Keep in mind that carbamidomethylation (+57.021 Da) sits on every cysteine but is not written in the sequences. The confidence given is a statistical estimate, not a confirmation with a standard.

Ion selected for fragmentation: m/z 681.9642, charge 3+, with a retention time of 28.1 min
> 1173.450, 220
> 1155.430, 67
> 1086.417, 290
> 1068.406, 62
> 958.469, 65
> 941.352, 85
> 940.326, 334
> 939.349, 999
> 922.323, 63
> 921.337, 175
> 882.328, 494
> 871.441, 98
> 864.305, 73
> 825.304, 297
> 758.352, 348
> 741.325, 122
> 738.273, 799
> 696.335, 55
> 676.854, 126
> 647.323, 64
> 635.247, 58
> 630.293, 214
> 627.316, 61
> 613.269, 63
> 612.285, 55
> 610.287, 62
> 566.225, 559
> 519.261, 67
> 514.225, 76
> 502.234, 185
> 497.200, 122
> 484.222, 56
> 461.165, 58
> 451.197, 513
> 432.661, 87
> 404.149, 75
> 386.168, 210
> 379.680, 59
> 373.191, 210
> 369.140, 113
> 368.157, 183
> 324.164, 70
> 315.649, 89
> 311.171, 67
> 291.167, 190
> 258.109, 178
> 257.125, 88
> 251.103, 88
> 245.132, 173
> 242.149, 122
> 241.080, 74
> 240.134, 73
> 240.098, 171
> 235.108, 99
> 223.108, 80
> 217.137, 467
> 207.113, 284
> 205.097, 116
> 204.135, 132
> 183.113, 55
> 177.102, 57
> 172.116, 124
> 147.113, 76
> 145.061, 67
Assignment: MLQEQQLSFGGSGN[Deamidated]DCSGK (confident, 98%)
PTMs: deamidation on N14
Calculated monoisotopic mass: 2042.8674 Da
Precursor error: +1.7 ppm
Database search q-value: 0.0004
Observed mass: 2042.871 Da
Order taken from the database: M1-L2, G13-N14
Peak identities: 147.113 y1; 204.135 y2; 291.167 y3; 451.197 y4; 566.225 y5; 738.273 y7; 825.304 y8; 882.328 y9; 939.349 y10; 1086.417 y11; 1173.450 y12; 245.132 b2; 373.191 b3; 502.234 b4; 630.293 b5; 758.352 b6; 871.441 b7; 958.469 b8; 404.149 y8-H2O++; 432.661 y9-H2O++; 921.337 y10-H2O; 922.323 y10-NH3; 1068.406 y11-H2O; 1155.430 y12-H2O; 484.222 b4-H2O; 612.285 b5-H2O; 613.269 b5-NH3; 741.325 b6-NH3; 217.137 a2; 145.061 int GS; 177.102 int FG-CO; 205.097 int FG; 207.113 int SF-CO; 235.108 int SF; 240.098 int QE-H2O; 242.149 int LQ; 257.125 int QQ; 258.109 int QE; 368.157 int QEQ-H2O; 386.168 int QEQ; 514.225 int QEQQ

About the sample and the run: organism=Ursus arctos arctos. Experimental condition: material: blood plasma (EDTA); extract: 50K MWCO filter permeate. The sample was digested using trypsin. These are HCD spectra acquired on Q Exactive HF.